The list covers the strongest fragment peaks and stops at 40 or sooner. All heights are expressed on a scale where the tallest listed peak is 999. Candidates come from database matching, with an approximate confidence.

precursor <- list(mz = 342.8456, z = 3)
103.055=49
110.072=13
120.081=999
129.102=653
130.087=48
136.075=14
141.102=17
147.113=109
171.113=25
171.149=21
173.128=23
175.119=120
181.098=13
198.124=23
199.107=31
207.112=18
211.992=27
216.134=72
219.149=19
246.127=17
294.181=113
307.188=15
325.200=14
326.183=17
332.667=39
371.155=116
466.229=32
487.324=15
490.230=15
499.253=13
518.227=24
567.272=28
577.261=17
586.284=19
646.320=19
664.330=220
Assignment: FSKPTGDFK
Est. probability: 0.99
Other contenders: n/a
Modified residues: none; Protein: Nuclear pore complex protein Nup153 (Nup153, E9Q3G8); Location: 941-949; Precursor neutral mass: 1025.515 Da; Order not fixed by the main ion series: F1-K3, G6-D7
Peak identities: y1 (147.113) | y2 (294.181) | y4 (466.229) | y5 (567.272) | y6 (664.330) | y6^2 (332.667) | y1-H2O (129.102) | y1-NH3 (130.087) | y6-H2O (646.320) | a2 (207.112) | int PT-CO (171.113) | int PT-H2O (181.098) | int SK-H2O (198.124) | int PT (199.107) | int SK (216.134) | int PTGD (371.155) | int PTGDF (518.227) | Imm-F (120.081)

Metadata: Organism: Mus musculus. Proteins were digested with trypsin. Acquisition instrument: Q Exactive.